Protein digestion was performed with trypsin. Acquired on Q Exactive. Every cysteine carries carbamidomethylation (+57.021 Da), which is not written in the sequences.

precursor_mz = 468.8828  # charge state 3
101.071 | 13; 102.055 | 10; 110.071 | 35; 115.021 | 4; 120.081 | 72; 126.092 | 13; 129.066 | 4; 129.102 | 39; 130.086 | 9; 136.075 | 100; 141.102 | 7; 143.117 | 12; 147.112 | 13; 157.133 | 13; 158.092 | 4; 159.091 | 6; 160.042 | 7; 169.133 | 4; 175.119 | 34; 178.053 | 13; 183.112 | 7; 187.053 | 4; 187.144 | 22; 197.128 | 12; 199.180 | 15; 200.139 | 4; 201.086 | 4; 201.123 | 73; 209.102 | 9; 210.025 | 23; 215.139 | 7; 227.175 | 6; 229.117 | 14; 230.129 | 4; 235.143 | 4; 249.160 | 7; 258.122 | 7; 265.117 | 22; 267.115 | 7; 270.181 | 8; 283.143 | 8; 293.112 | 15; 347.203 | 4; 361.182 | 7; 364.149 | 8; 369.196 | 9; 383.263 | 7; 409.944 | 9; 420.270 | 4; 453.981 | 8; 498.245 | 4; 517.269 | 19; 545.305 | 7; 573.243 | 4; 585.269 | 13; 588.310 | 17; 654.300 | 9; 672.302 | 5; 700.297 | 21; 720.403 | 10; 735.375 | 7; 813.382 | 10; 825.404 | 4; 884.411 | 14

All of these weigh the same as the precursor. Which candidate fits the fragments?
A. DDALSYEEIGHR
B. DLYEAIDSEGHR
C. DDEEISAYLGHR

Select B (DLYEAIDSEGHR).

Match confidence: near certain, 99%
Annotated peaks: 175.119 = y1 | 369.196 = y3 | 498.245 = y4 | 585.269 = y5 | 700.297 = y6 | 813.382 = y7 | 884.411 = y8 | 229.117 = b2 | 158.092 = y1-NH3 | 201.123 = a2 | 364.149 = internal-YEA | 102.055 = Imm-E | 110.071 = Imm-H | 136.075 = Imm-Y